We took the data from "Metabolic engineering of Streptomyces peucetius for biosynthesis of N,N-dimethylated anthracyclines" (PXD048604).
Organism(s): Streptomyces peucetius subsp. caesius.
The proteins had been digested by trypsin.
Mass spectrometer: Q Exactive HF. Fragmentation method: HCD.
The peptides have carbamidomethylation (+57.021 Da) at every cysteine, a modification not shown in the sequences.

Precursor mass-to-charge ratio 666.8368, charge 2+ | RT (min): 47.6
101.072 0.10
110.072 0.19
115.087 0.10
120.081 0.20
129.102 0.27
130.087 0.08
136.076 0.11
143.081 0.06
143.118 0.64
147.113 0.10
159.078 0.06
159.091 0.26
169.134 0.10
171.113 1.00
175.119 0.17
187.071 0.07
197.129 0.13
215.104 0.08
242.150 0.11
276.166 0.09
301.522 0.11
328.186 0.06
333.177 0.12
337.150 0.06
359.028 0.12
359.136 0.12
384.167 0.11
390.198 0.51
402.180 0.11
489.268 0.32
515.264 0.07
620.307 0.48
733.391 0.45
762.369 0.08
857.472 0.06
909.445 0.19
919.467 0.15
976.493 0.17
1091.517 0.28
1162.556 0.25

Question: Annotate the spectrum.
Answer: 147.113 -> y1 | 333.177 -> y3 | 390.198 -> y4 | 489.268 -> y5 | 620.307 -> y6 | 733.391 -> y7 | 919.467 -> y8 | 976.493 -> y9 | 1091.517 -> y10 | 1162.556 -> y11 | 171.113 -> b2 | 242.150 -> b3 | 129.102 -> y1-H2O | 130.087 -> y1-NH3 | 143.118 -> a2 | 115.087 -> int. AA-CO | 143.081 -> int. AA | 187.071 -> int. AN[Deamidated] | 359.136 -> int. N[Deamidated]GW | 159.091 -> imm(W)

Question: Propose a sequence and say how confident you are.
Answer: VAAN[Deamidated]GWLMVGGEK
Posterior probability: 99%

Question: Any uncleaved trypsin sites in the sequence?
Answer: Missed cleavages: none.